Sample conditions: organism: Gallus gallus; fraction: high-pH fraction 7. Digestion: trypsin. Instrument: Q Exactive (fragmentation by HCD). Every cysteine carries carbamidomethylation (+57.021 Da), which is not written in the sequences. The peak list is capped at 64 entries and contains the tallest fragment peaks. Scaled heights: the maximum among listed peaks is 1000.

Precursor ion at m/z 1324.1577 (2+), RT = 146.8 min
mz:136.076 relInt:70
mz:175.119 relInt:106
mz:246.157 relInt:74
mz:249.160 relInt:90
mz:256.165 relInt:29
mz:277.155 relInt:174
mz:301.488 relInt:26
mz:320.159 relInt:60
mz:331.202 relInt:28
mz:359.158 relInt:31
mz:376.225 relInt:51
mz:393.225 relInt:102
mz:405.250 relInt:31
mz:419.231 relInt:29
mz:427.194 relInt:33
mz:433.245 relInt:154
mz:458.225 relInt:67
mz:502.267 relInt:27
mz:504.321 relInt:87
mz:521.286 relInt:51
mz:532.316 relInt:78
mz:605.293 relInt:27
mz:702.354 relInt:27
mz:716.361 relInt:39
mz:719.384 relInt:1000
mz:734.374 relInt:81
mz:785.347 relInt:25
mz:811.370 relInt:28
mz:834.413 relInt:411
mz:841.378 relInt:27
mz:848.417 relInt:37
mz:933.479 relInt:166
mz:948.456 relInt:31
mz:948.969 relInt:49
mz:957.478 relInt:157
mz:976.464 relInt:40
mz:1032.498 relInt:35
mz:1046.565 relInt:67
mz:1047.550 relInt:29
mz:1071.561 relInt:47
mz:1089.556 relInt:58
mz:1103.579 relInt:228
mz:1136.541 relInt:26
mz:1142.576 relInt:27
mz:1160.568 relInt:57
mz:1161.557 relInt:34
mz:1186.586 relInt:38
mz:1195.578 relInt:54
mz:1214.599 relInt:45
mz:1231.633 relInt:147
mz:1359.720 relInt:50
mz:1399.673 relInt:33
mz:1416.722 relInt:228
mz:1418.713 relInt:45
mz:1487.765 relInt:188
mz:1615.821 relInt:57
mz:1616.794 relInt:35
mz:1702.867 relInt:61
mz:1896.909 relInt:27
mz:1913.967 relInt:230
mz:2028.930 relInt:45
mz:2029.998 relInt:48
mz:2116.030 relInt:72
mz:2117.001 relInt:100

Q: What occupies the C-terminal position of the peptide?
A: That is arginine (R).

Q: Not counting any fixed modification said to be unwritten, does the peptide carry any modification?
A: Nope.

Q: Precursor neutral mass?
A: Multiplying (m/z − 1.00728) by 2 gives a neutral mass of 2646.301 Da.

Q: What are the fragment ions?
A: 175.119 -> y_1, 246.157 -> y_2, 393.225 -> y_3, 521.286 -> y_4, 719.384 -> y_6, 834.413 -> y_7, 933.479 -> y_8, 1046.565 -> y_9, 1103.579 -> y_10, 1231.633 -> y_11, 1359.720 -> y_12, 1416.722 -> y_13, 1487.765 -> y_14, 1615.821 -> y_15, 1702.867 -> y_16, 1913.967 -> y_18, 957.478 -> y_18++, 2116.030 -> y_20, 1136.541 -> y_22++, 277.155 -> b_2, 376.225 -> b_3, 433.245 -> b_4, 532.316 -> b_5, 734.374 -> b_7, 1032.498 -> b_10, 1160.568 -> b_11, 702.354 -> y_6-NH3, 1896.909 -> y_18-NH3, 948.969 -> y_18-NH3++, 716.361 -> b_7-H2O, 249.160 -> a_2, 405.250 -> a_4, 504.321 -> a_5, 256.165 -> internal-VGV, 359.158 -> internal-GVSD, 427.194 -> internal-PNSQ, 136.076 -> immonium Y

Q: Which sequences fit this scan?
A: YLVGVSDPNSQAGQQGLVDPTQFAR 99%

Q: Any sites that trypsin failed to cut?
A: Zero missed sites.